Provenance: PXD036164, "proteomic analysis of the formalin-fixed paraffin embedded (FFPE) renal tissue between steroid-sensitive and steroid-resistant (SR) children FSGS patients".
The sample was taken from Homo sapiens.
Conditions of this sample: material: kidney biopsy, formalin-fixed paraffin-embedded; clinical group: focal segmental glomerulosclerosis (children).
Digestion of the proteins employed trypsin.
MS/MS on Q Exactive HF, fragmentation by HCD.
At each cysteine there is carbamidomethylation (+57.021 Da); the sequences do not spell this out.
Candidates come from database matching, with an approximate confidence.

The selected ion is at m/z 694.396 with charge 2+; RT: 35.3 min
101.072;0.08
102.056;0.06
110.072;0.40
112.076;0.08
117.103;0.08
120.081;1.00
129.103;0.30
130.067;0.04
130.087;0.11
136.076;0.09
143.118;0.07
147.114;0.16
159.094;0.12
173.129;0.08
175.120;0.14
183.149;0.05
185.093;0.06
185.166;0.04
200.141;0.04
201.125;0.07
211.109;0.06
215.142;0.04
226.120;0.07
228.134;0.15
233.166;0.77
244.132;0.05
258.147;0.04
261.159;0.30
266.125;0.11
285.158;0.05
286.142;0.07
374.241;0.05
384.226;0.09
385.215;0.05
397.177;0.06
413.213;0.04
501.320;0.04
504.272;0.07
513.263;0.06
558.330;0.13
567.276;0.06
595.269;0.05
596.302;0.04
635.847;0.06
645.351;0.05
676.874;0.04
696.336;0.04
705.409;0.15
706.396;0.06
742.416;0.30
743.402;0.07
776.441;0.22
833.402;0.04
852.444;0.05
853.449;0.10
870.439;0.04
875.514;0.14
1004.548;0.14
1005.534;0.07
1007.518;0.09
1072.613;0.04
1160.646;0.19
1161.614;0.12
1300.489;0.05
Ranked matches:
1. VQK[+27.9949]EVAGFVLNR (prob. 0.90)
Modifications: formylation on K3; Elemental formula: C62H102N18O18; Backbone bonds with an ion: 7 of 11; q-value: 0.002; Protein: Lambda-crystallin homolog (CRYL1, Q9Y2S2); Protein positions: 186-197; Precursor neutral mass: 1386.777 Da; Residues the ladder does not order: V1-Q2, G7-F8, V9-N11
Peak identities: 101.07 is immonium Q, 102.06 is immonium E, 120.08 is immonium F, 175.12 is y(1), 200.14 is a(2), 211.11 is b(2)-NH3, 228.13 is b(2), 384.23 is b(3), 385.22 is y(3)-NH3, 501.32 is y(4), 513.26 is b(4), 635.85 is y(11)-H2O^2, 705.41 is y(6), 776.44 is y(7), 870.44 is b(8)-NH3, 875.51 is y(8), 1004.55 is y(9), 1160.65 is y(10)